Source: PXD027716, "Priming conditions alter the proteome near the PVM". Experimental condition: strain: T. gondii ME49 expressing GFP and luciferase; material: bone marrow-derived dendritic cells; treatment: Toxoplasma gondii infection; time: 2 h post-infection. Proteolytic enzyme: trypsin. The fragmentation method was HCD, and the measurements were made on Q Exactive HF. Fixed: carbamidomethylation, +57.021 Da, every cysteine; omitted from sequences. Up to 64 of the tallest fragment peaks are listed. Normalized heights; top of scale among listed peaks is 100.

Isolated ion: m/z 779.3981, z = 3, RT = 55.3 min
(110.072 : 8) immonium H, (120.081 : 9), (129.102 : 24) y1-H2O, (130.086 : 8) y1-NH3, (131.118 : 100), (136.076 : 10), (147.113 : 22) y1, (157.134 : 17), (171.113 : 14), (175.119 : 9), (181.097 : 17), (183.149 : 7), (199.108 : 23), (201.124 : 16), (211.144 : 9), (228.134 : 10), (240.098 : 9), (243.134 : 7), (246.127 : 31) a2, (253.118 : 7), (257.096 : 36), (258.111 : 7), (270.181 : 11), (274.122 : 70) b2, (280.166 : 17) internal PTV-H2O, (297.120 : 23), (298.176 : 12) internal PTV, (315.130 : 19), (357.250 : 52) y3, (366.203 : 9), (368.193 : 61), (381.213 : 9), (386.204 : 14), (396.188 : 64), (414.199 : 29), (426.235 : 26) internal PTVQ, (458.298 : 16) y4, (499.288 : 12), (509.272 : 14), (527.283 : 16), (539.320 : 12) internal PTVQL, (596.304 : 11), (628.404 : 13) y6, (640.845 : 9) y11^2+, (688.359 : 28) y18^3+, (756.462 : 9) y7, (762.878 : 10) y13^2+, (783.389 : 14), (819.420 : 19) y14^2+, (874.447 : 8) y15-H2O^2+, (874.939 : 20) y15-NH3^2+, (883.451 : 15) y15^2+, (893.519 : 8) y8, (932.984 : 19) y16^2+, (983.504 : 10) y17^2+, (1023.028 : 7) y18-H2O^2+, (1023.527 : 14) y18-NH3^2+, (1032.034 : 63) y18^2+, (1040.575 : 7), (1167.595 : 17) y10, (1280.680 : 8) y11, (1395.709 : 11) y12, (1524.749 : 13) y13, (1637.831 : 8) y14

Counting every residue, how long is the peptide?
The peptide has 20 residues.

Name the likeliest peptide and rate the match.
- LCPTVQLEDICNHQGLTPLK | 99%